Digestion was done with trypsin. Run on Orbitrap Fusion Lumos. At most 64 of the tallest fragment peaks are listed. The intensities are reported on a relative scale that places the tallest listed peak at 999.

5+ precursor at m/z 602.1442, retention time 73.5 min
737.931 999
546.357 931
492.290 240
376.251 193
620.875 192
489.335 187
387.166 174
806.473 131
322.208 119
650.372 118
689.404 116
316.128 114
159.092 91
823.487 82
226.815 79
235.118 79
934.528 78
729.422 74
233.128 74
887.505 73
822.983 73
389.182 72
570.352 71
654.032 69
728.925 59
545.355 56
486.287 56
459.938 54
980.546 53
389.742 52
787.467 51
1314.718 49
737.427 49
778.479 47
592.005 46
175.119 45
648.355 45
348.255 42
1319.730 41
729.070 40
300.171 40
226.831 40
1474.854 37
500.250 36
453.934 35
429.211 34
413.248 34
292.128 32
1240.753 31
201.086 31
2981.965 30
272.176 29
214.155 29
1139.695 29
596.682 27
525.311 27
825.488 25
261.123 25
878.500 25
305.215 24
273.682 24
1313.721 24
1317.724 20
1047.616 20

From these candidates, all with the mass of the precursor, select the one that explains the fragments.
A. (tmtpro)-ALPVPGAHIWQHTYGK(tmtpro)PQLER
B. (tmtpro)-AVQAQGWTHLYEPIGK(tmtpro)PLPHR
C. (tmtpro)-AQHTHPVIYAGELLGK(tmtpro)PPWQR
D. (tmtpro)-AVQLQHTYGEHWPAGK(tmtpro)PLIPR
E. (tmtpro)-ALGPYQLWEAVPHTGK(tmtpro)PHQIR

(E)
A count of matched b and y ions gives 9 for A, 2 for B, 2 for C, 3 for D and 24 for E.

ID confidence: 0.99
Annotation: 159.09 -> W immonium, 175.12 -> y1, 201.09 -> int(EA), 233.13 -> int(PY-CO), 235.12 -> int(PH), 261.12 -> int(PY), 272.18 -> int(LW-CO), 292.13 -> int(YQ), 300.17 -> int(LW), 305.22 -> tag ion, 316.13 -> int(WE), 348.26 -> a1, 376.25 -> b1, 387.17 -> int(WEA), 389.18 -> int(PYQ), 429.21 -> int(LWE), 459.94 -> y9^3+, 489.34 -> b2, 492.29 -> y10^3+, 500.25 -> int(LWEA), 525.31 -> y11^3+, 546.36 -> b3, 570.35 -> y7^2+, 592.01 -> y13^3+, 620.88 -> y8^2+, 650.37 -> y5, 654.03 -> y14^3+, 689.40 -> y9^2+, 728.93 -> y10-H2O^2+, 729.42 -> y10-NH3^2+, 737.93 -> y10^2+, 778.48 -> a5, 787.47 -> y11^2+, 806.47 -> b5, 822.98 -> y12^2+, 823.49 -> y12^2+ 13C, 825.49 -> int(PHTGK(tmtpro)), 878.50 -> y13-H2O^2+, 887.51 -> y13^2+, 934.53 -> b6, 980.55 -> y14^2+, 1047.62 -> b7, 1139.70 -> y7, 1240.75 -> y8, 1474.85 -> y10